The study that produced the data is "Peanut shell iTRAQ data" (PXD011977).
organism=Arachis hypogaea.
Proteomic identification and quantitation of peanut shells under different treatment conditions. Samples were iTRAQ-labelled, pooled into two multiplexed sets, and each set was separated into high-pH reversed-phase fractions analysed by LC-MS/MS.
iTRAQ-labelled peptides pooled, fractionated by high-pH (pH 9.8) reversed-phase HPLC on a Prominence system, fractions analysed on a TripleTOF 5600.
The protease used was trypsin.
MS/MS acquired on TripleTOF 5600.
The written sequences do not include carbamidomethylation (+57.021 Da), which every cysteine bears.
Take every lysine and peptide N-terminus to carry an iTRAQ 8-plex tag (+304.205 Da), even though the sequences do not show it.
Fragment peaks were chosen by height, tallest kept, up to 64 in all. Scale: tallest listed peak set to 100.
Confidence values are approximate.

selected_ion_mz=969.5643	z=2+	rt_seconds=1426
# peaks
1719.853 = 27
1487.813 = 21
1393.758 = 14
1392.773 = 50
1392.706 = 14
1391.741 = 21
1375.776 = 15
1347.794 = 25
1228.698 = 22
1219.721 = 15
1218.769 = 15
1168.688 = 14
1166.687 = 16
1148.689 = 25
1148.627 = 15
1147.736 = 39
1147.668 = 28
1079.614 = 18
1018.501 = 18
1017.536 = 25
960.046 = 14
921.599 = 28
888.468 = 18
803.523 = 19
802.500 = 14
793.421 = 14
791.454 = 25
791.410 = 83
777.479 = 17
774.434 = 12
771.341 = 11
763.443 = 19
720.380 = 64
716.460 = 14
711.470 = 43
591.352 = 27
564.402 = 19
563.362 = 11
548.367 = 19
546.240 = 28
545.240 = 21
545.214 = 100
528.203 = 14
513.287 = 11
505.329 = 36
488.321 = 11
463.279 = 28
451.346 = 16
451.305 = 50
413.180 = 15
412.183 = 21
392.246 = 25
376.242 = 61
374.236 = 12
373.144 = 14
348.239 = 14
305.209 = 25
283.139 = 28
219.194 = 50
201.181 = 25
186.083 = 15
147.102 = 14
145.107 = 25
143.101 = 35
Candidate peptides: {"ASQEAPEPIFIK": 0.99}
Modified residues: only the fixed ones
Formula: C75[13C]14H144N20[15N]2O25
Calculated mass: 1937.1083 Da
Error: +2.9 ppm
Intensity explained: 24%
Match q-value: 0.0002
Protein: Bet v I/Major latex protein domain-containing protein (Ahy_A03g011044, A0A445DPE8)
Location: 127-138
Neutral mass: 1937.114 Da
Peak annotations:
305.209: whole tag
463.279: b2+
564.402: y2+
591.352: b3+
711.470: y3+
720.380: b4+
791.410: b5+
888.468: b6+
921.599: y5+
1347.794: y9+
1487.813: b11+